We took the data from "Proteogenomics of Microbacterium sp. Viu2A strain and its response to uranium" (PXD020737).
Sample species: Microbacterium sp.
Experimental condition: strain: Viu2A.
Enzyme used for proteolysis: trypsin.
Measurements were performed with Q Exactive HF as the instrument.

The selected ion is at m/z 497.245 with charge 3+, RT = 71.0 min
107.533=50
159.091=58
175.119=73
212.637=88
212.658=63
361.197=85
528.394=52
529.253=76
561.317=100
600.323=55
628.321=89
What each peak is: y1 +R (175.119) | y2 +W (361.197) | y4 +SL (561.317) | b4 (529.253) | b5 +V (628.321) | a5 (600.323) | Imm-W (159.091)
Shortlist:
#1 WRDAVADDSLWR: probable, 90%
Intensity explained: 68%; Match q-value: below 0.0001; Neutral mass: 1488.713 Da; Order not fixed by the main ion series: W1-A4, A6-D8, S9-L10